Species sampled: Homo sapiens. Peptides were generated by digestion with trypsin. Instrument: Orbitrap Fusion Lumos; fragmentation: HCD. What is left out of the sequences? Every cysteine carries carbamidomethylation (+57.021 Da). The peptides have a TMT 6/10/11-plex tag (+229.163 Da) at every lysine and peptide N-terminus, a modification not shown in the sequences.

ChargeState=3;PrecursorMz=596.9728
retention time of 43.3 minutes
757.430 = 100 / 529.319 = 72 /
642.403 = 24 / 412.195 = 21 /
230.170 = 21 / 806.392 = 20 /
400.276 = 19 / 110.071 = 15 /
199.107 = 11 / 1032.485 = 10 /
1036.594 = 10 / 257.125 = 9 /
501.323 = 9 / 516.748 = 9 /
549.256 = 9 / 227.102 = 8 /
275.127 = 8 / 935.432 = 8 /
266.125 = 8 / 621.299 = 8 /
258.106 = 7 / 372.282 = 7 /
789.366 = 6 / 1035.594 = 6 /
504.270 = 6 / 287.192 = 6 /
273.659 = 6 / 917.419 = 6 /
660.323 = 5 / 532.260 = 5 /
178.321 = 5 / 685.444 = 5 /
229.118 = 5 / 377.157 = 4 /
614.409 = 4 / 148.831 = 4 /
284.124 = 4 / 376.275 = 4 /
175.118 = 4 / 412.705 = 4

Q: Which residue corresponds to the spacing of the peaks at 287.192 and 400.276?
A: Subtraction gives 113.084, which matches the residue mass of leucine or isoleucine (L/I) (113.084).

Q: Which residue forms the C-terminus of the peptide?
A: That is glutamine (Q).

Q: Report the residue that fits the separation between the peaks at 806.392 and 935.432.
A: The difference is 129.040, which corresponds to glutamate (E), residue mass 129.043.

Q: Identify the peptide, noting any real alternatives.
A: GLELDPEGSLHHQQ
Estimated probability: 99%

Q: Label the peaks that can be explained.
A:
* 412.195 = y3
* 549.256 = y4
* 275.127 = y4²⁺
* 806.392 = y7
* 935.432 = y8
* 1032.485 = y9
* 516.748 = y9²⁺
* 287.192 = b1
* 400.276 = b2
* 529.319 = b3
* 642.403 = b4
* 757.430 = b5
* 257.125 = y2-H2O
* 258.106 = y2-NH3
* 789.366 = y7-NH3
* 917.419 = y8-H2O
* 372.282 = a2
* 501.323 = a3
* 614.409 = a4
* 199.107 = internal PE-CO
* 227.102 = internal PE
* 229.118 = internal LD
* 266.125 = internal HQ
* 284.124 = internal PEG
* 621.299 = internal PEGSLH
* 110.071 = imm H
* 230.170 = intact tag

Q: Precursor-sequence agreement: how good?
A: The error is -2.2 ppm relative to the theoretical m/z of 596.9741.

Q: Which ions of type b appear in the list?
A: b1, b2, b3, b4 and b5.

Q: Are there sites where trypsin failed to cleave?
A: None present.